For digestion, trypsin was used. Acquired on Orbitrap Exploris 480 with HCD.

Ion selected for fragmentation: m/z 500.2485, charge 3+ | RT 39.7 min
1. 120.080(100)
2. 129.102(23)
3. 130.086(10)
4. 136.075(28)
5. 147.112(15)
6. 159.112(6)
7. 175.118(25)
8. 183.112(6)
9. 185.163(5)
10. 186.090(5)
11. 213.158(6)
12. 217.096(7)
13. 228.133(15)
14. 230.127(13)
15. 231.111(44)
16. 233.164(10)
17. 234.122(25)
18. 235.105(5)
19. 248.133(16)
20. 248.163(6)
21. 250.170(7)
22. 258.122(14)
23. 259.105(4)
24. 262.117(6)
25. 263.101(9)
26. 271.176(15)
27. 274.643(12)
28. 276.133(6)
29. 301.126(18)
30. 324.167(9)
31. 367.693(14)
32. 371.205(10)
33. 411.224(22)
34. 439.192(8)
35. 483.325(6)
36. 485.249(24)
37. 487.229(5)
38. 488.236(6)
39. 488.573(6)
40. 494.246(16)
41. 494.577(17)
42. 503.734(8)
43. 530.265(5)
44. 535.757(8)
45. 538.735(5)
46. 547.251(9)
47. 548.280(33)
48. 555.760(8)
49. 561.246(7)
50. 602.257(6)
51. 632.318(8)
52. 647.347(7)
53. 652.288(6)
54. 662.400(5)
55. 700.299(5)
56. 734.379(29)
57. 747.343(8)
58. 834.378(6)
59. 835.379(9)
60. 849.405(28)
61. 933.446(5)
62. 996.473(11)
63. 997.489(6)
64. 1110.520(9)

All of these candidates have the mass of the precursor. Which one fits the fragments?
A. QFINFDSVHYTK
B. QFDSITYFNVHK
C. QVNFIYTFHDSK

A = QFINFDSVHYTK. Count the b and y ions that match: 12 for A, 2 for B and 2 for C.

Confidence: 99%
Labelled peaks:
- 120.080: Imm-F
- 129.102: y1-H2O+
- 130.086: y1-NH3+
- 136.075: Imm-Y
- 147.112: y1+
- 228.133: internal-IN
- 234.122: internal-NF-CO
- 235.105: internal-FD-CO
- 258.122: b2-H2O+
- 259.105: b2-NH3+
- 262.117: internal-NF
- 263.101: internal-FD
- 274.643: y4++
- 276.133: b2+
- 301.126: internal-HY
- 324.167: internal-SVH
- 367.693: y6++
- 371.205: b3-H2O+
- 411.224: y3+
- 439.192: internal-DSVH
- 485.249: b4-H2O+
- 487.229: internal-SVHY
- 494.246: p-H2O+++
- 494.577: p-H2O+++ isotope
- 530.265: y4-H2O+
- 535.757: b9-H2O++
- 547.251: y9-NH3++
- 548.280: y4+
- 555.760: y9++
- 632.318: b5-H2O+
- 647.347: y5+
- 734.379: y6+
- 747.343: b6-H2O+
- 834.378: b7-H2O+
- 849.405: y7+
- 933.446: b8-H2O+
- 996.473: y8+
- 1110.520: y9+